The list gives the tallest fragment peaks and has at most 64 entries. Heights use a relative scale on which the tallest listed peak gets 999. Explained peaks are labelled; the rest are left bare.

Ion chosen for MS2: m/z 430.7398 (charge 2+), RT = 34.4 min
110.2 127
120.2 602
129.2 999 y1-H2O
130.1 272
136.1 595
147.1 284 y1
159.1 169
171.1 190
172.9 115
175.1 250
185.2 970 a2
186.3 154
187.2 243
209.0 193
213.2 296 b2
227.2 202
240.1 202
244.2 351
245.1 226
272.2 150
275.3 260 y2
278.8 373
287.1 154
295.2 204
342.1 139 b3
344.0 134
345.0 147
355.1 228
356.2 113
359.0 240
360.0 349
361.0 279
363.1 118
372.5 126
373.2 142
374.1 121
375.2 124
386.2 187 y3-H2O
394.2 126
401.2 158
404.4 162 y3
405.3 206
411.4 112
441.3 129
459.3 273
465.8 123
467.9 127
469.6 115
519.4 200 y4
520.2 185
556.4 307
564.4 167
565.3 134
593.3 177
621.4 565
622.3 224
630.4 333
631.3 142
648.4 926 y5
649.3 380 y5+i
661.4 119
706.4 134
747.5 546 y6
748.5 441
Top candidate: IVEDEKK - very high
Modifications: none; Elemental formula: C37H65N9O14; Precursor error: -0.1 ppm; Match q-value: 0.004; Precursor neutral mass: 859.465 Da; Termini: one end was not made by the enzyme; Order not shown by the fragments: none

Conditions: The enzyme used for digestion was trypsin. Run on Orbitrap Fusion, fragmented with HCD. Fragment m/z values are accurate only to about 0.5.